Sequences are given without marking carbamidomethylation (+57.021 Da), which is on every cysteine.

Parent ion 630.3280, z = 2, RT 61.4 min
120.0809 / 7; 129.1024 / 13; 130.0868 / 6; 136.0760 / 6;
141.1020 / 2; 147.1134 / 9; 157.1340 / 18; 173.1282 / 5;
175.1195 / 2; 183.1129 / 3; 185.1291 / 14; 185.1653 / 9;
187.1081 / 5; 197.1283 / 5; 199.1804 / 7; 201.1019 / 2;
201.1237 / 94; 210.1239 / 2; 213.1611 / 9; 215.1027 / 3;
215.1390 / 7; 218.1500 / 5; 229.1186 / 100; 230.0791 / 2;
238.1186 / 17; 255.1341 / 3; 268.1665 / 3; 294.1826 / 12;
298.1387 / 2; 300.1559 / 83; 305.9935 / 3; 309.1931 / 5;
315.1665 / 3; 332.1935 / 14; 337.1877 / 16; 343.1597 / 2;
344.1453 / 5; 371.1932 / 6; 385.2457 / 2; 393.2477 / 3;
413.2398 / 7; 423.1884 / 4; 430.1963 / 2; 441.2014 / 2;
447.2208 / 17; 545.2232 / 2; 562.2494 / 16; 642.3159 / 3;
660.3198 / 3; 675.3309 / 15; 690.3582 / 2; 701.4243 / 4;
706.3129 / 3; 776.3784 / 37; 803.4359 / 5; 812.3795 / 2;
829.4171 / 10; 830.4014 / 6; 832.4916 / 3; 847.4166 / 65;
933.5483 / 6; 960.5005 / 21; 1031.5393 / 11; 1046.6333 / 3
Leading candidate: DLAIATLDDNAK
Confidence: 0.99
Calculated monoisotopic mass: 1258.6405 Da; Error: +0.8 ppm; Bonds covered: 10 of 11; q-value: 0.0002; Observed mass: 1258.641 Da; Order taken from the database: D1-L2
Explained peaks: y1-H2O (129.1024) | y1-NH3 (130.0868) | y1 (147.1134) | internal LA-CO (157.1340) | internal LA (185.1291) | internal TL-H2O (197.1283) | a2 (201.1237) | internal TL (215.1390) | y2 (218.1500) | b2 (229.1186) | internal DN (230.0791) | b3 (300.1559) | y3-NH3 (315.1665) | y3 (332.1935) | internal LDD (344.1453) | a4 (385.2457) | b4 (413.2398) | y4-NH3 (430.1963) | y4 (447.2208) | y5-NH3 (545.2232) | y5 (562.2494) | y6 (675.3309) | y7 (776.3784) | y8 (847.4166) | y9 (960.5005) | y10 (1031.5393)

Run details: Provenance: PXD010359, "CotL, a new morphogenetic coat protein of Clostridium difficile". Origin (species): Clostridioides difficile 630. Conditions of this sample: strain: 630; material: spores; extract: total spore proteins, urea 8 M. For digestion, trypsin was used. Instrument: Q Exactive HF, HCD.